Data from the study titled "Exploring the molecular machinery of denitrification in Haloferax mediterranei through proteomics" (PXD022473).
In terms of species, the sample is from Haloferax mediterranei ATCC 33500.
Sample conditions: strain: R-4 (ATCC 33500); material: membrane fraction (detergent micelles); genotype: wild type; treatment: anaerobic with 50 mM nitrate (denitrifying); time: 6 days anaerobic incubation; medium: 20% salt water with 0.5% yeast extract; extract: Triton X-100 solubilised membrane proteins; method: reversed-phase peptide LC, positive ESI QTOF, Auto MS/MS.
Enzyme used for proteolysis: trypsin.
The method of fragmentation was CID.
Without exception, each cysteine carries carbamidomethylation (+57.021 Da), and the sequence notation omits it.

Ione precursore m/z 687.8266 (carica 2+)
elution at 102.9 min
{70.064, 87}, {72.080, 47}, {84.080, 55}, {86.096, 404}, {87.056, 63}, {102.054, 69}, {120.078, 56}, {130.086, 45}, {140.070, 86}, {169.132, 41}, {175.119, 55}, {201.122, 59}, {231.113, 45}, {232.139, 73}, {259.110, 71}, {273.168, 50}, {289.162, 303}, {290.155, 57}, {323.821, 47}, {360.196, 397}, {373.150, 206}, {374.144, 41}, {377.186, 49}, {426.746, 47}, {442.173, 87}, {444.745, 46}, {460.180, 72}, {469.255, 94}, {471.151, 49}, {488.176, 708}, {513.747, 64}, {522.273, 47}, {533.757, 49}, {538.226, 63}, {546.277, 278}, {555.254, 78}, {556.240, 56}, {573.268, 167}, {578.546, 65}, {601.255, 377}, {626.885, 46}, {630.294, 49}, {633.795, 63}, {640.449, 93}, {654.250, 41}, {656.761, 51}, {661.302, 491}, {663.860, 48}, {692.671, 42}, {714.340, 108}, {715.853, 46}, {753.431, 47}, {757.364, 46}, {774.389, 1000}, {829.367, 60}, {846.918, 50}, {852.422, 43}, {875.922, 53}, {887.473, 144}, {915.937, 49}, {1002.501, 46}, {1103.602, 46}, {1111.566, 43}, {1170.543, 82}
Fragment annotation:
- 175.119: y1 +R
- 232.139: y2 +G
- 289.162: y3 +G
- 360.196: y4 +A
- 546.277: y5 +W
- 661.302: y6 +D
- 774.389: y7 +L
- 887.473: y8 +I
- 1002.501: y9 +D
- 259.110: b2 +[Gln->pyro-Glu]-QF
- 373.150: b3 +N
- 488.176: b4 +D
- 601.255: b5 +I
- 714.340: b6 +L
- 829.367: b7 +D
- 757.364: y7-NH3
- 471.151: b4-NH3
- 231.113: a2
- 460.180: a4
- 573.268: a5
- 86.096: Imm-L/I
- 87.056: Imm-N
Shortlist:
* [Gln->pyro-Glu]-QFNDILDWAGGR, probability 99%
Molecular formula: C62H87N17O19
Intensity explained: 68%
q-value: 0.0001
Protein: A-type ATP synthase subunit C (atpC, I3R1C9)
Position in protein: 77-88
Neutral mass: 1373.639 Da
Residues the ladder does not order: Q1-F2